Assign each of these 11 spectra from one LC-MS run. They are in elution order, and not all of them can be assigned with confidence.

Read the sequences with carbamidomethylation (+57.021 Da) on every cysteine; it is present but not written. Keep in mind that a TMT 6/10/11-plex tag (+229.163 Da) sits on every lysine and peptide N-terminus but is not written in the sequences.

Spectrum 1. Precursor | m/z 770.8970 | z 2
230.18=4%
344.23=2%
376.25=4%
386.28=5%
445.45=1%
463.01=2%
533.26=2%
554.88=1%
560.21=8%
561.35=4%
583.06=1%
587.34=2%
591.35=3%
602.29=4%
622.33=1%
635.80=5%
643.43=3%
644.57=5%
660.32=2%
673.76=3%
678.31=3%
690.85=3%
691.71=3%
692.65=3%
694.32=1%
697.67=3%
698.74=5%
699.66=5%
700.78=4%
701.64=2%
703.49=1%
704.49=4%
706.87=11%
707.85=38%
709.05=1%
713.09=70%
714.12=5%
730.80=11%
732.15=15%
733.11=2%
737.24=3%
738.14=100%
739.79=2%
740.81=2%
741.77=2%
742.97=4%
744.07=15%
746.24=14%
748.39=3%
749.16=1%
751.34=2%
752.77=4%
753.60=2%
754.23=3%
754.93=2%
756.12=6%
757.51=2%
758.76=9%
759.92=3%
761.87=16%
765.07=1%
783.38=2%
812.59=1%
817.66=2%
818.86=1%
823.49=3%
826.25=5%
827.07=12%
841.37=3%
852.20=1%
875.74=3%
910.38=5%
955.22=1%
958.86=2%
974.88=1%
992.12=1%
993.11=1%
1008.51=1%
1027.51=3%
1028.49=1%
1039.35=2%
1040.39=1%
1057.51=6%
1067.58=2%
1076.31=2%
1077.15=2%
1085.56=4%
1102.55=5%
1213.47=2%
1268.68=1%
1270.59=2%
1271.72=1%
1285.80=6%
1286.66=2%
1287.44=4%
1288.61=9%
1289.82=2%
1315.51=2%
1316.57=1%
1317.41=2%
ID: RFSYS[Phospho]QSK (55%) or RFS[Phospho]YSQSK (30%)
The site of the modification is ambiguous.
Ion assignments for the first candidate: {"376.25": "y1", "386.28": "b1", "533.26": "b2", "591.35": "y3", "602.29": "b3-H2O", "761.87": "p-H2O^2", "823.49": "y5-H3PO4", "910.38": "y6-H3PO4", "1057.51": "y7-H3PO4", "1067.58": "b7-H3PO4"}

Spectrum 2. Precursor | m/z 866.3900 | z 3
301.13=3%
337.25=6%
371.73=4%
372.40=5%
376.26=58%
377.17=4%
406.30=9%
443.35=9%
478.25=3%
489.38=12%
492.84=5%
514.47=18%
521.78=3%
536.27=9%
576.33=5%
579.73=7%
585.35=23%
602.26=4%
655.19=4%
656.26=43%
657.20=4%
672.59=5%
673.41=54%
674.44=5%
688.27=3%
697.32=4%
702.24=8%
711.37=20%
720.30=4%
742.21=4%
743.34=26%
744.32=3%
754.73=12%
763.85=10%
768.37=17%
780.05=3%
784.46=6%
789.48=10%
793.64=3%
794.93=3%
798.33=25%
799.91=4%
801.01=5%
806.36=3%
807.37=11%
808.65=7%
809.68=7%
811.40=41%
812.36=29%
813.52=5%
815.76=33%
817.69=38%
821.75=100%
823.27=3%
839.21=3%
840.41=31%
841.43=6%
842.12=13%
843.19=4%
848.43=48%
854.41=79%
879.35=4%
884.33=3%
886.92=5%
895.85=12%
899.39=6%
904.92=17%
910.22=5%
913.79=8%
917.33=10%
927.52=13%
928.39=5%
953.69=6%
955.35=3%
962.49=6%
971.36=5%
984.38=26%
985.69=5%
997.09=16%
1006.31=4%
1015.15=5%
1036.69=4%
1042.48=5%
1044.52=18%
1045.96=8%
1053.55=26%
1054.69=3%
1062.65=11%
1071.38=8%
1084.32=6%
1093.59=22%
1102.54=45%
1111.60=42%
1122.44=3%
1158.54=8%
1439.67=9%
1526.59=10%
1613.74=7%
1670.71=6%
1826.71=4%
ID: NRSPNGESSSPDS[Phospho]GY[Phospho]LSPK (50%) or NRSPNGESSSPDS[Phospho]GYLS[Phospho]PK (20%) or NRSPNGESSS[Phospho]PDSGYLS[Phospho]PK (15%) or NRSPNGESSSPDSGY[Phospho]LS[Phospho]PK (10%)
The site of the modification is ambiguous.
Ion assignments for the first candidate: {"337.25": "y4^2", "376.26": "y1", "377.17": "y1+i", "492.84": "b7^2", "521.78": "y7-H3PO4^2", "536.27": "b8^2", "656.26": "a4 or y4-NH3", "673.41": "y4", "674.44": "y4+i", "711.37": "y10-H2O^2", "754.73": "y11-H2O^2", "763.85": "y11^2 or b13-H3PO4^2", "798.33": "b5", "807.37": "y12^2", "899.39": "y5-NH3", "913.79": "b15-H3PO4^2", "955.35": "y6-H2O", "984.38": "b7", "997.09": "y16-H2O^2", "1042.48": "y7-H3PO4", "1053.55": "b8-H2O", "1054.69": "b8-H2O+i", "1062.65": "b18-H3PO4^2 or b17^2", "1071.38": "b8", "1102.54": "b18-H2O^2", "1111.60": "b18^2", "1122.44": "y7-H2O", "1158.54": "b9", "1439.67": "y10 or b12-H2O", "1526.59": "y11", "1613.74": "y12", "1826.71": "b15-H3PO4"}

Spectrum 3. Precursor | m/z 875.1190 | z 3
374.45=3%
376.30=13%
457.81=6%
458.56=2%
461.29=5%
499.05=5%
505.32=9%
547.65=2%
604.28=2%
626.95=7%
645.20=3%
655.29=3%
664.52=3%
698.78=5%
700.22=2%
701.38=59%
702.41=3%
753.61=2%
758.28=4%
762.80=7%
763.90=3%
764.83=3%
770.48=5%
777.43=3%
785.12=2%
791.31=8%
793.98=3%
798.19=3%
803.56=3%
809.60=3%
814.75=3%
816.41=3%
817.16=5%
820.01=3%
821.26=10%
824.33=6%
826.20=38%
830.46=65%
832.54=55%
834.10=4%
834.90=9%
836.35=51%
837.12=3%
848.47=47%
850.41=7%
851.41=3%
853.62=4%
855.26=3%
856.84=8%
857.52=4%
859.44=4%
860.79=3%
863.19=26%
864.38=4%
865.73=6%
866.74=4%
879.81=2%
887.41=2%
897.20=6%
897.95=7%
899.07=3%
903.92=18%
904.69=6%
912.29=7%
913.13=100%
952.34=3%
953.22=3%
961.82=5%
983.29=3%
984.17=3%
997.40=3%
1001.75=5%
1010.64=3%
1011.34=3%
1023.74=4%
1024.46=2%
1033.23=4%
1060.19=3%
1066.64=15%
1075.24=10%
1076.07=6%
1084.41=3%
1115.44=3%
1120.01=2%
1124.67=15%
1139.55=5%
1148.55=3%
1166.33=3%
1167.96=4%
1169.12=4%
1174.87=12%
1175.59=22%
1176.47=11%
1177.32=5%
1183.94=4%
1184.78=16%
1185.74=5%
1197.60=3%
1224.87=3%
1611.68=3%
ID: GSSPSIRPIQGSQGSSS[Phospho]PVEK (95%)
Precursor error: -2.6 ppm
Backbone bonds with an ion: 9 of 20
Ion assignments: {"376.30": "y1", "461.29": "b3", "505.32": "y2", "604.28": "y3", "626.95": "b10^2", "645.20": "b5", "701.38": "y4", "702.41": "y4+i", "770.48": "y5-H3PO4", "791.31": "b14^2", "826.20": "b15-H2O^2", "834.90": "b15^2", "850.41": "y5-H2O", "857.52": "y6-H3PO4", "913.13": "b17-H3PO4^2", "1060.19": "b19^2", "1124.67": "b9 or b20^2"}

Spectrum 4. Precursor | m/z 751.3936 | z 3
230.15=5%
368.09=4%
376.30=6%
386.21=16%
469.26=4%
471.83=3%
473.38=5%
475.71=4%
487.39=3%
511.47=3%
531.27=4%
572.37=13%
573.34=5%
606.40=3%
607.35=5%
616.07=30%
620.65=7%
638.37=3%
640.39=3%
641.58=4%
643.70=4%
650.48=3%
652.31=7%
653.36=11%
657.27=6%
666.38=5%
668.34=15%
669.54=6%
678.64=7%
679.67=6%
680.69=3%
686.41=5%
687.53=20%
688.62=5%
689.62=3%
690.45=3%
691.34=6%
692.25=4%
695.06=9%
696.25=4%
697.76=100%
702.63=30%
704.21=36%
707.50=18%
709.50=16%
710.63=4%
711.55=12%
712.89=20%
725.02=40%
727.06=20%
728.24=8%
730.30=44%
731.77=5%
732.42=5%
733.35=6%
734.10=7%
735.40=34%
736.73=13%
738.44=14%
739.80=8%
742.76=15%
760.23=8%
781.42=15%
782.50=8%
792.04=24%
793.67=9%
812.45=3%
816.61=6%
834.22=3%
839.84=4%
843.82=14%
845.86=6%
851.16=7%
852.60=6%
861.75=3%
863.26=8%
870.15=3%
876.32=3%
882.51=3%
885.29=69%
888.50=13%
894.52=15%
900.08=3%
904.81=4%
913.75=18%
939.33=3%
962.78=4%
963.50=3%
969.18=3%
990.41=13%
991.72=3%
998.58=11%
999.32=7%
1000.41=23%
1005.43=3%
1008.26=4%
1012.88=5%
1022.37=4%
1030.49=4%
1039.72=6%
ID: VTTHIPQTPVRPET[Phospho]PNR (99%)
Precursor error: -3.9 ppm
Backbone bonds with an ion: 6 of 16
Ion assignments: {"386.21": "y3", "469.26": "y4-H3PO4", "531.27": "b3", "668.34": "b4", "669.54": "b4+i", "730.30": "b11^2", "736.73": "y12^2", "781.42": "b5", "782.50": "b5+i", "843.82": "b13^2", "885.29": "b14-H3PO4^2", "913.75": "y16-H3PO4^2", "990.41": "b16-H3PO4^2"}

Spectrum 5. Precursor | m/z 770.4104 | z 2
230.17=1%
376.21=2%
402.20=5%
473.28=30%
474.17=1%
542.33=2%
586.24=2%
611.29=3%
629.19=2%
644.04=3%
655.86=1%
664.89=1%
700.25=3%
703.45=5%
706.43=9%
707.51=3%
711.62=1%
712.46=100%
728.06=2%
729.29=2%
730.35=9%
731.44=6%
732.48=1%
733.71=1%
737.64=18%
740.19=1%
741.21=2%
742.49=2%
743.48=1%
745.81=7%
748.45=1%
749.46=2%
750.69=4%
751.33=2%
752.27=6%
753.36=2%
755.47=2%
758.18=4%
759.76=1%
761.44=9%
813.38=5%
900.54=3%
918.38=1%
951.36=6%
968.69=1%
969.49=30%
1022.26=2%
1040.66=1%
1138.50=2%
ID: GDALNLSS[Phospho]PK (98%)
Precursor error: -3.2 ppm
Backbone bonds with an ion: 6 of 9
Ion assignments: {"376.21": "y1", "402.20": "b2", "473.28": "y2 or b3", "542.33": "y3-H3PO4", "586.24": "b4", "700.25": "b5", "742.49": "y5-H3PO4", "743.48": "y5-H3PO4+i", "761.44": "p-H2O^2", "813.38": "b6", "900.54": "b7", "969.49": "b8-H3PO4 or y7-H3PO4", "1040.66": "y8-H3PO4"}

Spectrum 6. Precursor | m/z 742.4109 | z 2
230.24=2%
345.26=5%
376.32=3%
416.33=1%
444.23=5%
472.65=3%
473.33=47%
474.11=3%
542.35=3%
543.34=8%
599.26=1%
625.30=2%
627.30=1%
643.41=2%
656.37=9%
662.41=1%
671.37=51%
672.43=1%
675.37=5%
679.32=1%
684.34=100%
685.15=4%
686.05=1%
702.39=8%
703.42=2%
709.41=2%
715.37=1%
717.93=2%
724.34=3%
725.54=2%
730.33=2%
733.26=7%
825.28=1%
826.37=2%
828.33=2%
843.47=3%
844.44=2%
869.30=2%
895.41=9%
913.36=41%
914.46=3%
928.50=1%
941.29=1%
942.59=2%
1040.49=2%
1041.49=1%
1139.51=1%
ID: DVVLSTS[Phospho]PK (98%)
Precursor error: -1.9 ppm
Backbone bonds with an ion: 6 of 8
Ion assignments: {"345.26": "b1", "376.32": "y1", "444.23": "b2", "473.33": "y2", "542.35": "y3-H3PO4", "543.34": "b3", "643.41": "y4-H3PO4", "656.37": "b4", "724.34": "y4-NH3", "730.33": "y5-H3PO4", "843.47": "y6-H3PO4", "942.59": "y7-H3PO4"}

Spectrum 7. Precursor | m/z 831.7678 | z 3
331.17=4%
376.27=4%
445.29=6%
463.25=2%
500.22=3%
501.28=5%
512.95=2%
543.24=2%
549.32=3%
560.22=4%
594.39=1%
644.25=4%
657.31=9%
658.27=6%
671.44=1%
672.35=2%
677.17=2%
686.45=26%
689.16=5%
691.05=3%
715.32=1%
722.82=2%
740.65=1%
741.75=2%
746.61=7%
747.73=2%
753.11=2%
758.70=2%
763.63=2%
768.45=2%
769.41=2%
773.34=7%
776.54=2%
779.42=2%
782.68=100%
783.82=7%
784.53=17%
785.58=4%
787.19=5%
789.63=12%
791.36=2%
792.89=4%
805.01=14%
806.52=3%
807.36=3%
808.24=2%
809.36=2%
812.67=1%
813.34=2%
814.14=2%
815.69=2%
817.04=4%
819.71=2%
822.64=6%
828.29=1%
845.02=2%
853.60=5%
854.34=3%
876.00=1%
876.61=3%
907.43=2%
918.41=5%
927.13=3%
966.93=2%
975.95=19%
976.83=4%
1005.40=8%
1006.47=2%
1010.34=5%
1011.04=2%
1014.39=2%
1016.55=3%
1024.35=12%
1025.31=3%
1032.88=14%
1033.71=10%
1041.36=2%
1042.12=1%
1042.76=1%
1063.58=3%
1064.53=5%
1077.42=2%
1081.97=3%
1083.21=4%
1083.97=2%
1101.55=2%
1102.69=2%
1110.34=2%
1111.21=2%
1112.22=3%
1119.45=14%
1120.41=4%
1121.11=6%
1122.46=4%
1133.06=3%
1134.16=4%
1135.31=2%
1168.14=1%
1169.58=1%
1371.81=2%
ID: TPSEALWKPTHEDS[Phospho]K (99%)
Precursor error: -4.2 ppm
Backbone bonds with an ion: 5 of 14
Ion assignments: {"331.17": "b1", "376.27": "y1", "445.29": "y2-H3PO4", "543.24": "y2", "560.22": "y3-H3PO4", "644.25": "b4", "686.45": "b8^2", "784.53": "y9-H3PO4^2", "876.61": "y11-H3PO4^2", "975.95": "b13^2", "1024.35": "y7-H3PO4 or y13-H2O^2", "1122.46": "y7"}

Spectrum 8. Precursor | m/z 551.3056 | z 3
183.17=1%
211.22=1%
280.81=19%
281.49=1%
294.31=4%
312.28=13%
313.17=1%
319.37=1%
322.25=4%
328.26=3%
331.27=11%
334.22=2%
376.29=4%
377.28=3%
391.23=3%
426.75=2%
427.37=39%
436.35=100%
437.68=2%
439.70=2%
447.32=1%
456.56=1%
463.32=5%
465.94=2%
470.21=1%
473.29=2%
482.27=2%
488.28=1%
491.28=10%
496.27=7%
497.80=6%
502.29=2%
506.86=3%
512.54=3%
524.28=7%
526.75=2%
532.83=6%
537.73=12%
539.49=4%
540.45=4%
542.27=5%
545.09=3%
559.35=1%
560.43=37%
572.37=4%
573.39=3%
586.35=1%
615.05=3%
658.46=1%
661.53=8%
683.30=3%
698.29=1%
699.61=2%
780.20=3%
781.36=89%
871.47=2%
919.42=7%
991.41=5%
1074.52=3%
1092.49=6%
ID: SSS[Phospho]PIPLTPSK (65%) or SS[Phospho]SPIPLTPSK (25%) or S[Phospho]SSPIPLTPSK (10%)
The site of the modification is ambiguous.
Ion assignments for the first candidate: {"280.81": "y3^2", "331.27": "y4^2", "427.37": "y6-H2O^2", "436.35": "y6^2", "439.70": "b6^2", "463.32": "y2", "473.29": "b3-H3PO4", "496.27": "b7^2", "497.80": "b8-H3PO4^2", "537.73": "b8-H2O^2", "542.27": "y3-H2O", "560.43": "y3", "661.53": "y4", "683.30": "b5-H3PO4", "781.36": "b5", "871.47": "y6", "991.41": "b7", "1074.52": "b8-H2O", "1092.49": "b8"}

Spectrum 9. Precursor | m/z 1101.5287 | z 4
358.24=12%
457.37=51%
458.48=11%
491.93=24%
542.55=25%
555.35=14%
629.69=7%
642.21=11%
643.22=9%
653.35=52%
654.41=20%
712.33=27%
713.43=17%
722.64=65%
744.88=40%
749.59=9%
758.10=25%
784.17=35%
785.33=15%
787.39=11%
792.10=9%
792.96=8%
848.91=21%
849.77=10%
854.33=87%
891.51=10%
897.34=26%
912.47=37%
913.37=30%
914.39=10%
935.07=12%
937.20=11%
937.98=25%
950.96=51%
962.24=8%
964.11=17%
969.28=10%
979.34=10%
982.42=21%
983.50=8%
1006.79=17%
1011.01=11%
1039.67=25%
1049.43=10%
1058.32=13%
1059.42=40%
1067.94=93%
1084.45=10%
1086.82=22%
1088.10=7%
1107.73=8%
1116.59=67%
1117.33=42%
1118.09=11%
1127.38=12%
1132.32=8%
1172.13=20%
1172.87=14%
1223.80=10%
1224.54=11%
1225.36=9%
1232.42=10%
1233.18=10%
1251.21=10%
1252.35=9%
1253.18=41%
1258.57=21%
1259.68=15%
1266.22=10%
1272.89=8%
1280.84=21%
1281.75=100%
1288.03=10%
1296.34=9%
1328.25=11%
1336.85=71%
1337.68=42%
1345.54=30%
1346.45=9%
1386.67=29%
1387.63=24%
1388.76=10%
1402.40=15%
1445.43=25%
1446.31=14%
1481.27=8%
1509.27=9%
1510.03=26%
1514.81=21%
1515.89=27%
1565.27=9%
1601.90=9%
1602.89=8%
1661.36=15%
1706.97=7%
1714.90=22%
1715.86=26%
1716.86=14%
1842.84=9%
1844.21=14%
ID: QVPVMQGTGMQGASIQGGSQPGGFS[Phospho]PGQNQVTPQDHEK (90%)
Precursor error: -0.5 ppm
Backbone bonds with an ion: 16 of 37
Ion assignments: {"358.24": "b1 or y1-H2O", "457.37": "b2", "458.48": "b2+i", "491.93": "y6^2", "629.69": "b10^2", "642.21": "y3", "653.35": "b4", "654.41": "b4+i", "854.33": "y22^3 or y13^2", "897.34": "y23^3", "912.47": "b6", "935.07": "y24^3", "982.42": "y6", "983.50": "y6+i", "1011.01": "y15^2", "1039.67": "y16^2", "1049.43": "y28^3", "1067.94": "y17^2 or y18-H3PO4^2", "1116.59": "y18^2", "1224.54": "y20^2", "1258.57": "b10", "1259.68": "b10+i", "1345.54": "y23^2", "1386.67": "b11", "1387.63": "b11+i", "1445.43": "y25^2", "1509.27": "y27^2", "1514.81": "b13", "1706.97": "y13", "1714.90": "b15", "1715.86": "b15+i", "1842.84": "b16"}

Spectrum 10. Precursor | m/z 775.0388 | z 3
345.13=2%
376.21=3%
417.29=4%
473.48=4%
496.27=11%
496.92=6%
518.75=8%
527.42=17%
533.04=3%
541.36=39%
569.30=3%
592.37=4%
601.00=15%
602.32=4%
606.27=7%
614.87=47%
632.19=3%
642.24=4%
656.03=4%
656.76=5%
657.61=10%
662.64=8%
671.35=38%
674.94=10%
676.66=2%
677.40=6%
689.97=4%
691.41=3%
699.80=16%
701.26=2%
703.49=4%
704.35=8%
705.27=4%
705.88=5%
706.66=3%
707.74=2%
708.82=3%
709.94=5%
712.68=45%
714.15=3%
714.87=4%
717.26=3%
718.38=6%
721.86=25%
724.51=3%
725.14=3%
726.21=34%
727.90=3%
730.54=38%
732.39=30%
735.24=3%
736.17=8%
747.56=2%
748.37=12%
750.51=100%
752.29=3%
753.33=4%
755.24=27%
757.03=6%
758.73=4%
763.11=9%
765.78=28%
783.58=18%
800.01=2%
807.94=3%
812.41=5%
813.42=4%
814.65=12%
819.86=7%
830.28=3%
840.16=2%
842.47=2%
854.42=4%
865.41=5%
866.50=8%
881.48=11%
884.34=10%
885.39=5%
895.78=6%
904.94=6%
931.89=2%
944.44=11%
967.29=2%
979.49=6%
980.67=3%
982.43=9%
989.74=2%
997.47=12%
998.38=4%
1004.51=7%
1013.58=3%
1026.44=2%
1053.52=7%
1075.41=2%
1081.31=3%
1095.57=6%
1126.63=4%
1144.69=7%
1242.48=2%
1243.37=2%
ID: DGWNQNHFITPVS[Phospho]TLER (85%) or DGWNQNHFITPVST[Phospho]LER (10%)
The site of the modification is ambiguous.
Precursor error: -2.2 ppm
Backbone bonds with an ion: 6 of 16
Ion assignments for the first candidate: {"345.13": "b1", "417.29": "y3", "541.36": "b7^2 or y13^3", "614.87": "b8^2", "671.35": "b9^2", "721.86": "b10^2", "783.58": "y7-H3PO4", "854.42": "b13-H3PO4^2", "881.48": "y7", "884.34": "y8-H3PO4", "885.39": "y8-H3PO4+i", "904.94": "b14-H3PO4^2", "944.44": "b6", "982.43": "y8", "997.47": "y9-H3PO4", "998.38": "y9-H3PO4+i", "1095.57": "y9", "1144.69": "y10-H3PO4"}

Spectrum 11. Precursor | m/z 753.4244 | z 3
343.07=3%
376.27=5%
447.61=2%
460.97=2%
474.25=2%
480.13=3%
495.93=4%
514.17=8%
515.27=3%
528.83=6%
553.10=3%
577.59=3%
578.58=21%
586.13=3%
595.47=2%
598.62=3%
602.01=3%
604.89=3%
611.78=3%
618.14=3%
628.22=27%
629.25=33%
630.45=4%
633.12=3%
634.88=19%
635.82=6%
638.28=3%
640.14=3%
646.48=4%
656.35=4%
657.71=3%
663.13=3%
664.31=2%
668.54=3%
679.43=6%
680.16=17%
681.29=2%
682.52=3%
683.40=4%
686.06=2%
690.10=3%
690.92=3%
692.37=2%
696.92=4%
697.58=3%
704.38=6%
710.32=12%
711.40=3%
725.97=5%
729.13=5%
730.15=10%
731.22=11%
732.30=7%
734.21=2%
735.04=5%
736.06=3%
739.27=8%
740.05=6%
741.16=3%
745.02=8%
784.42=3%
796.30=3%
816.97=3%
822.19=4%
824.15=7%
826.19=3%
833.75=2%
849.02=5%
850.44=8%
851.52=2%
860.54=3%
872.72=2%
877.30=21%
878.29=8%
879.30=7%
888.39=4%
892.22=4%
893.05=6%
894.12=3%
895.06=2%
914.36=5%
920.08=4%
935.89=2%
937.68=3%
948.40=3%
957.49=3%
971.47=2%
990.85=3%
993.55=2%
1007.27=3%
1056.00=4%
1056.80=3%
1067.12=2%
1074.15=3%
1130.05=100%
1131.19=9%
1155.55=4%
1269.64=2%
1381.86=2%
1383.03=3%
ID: LLGSLDEVVLLS[Phospho]PVPELR (90%)
Precursor error: -1.0 ppm
Backbone bonds with an ion: 7 of 17
Ion assignments: {"343.07": "b1", "514.17": "y4", "515.27": "y4+i", "578.58": "b9^2", "634.88": "b10^2", "710.32": "y6", "711.40": "y6+i", "877.30": "y7", "878.29": "y7+i", "957.49": "b7", "1155.55": "b9", "1381.86": "b11", "1383.03": "b11+i"}

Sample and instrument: Sample: Homo sapiens. The sample: strain: HEK293T; material: cells; extract: phosphopeptide enrichment (Fe-NTA); fraction: 6. Peptides were produced with trypsin as the protease. Data were collected with CID fragmentation on Orbitrap Fusion Lumos. Fragment m/z values are accurate only to about 0.5.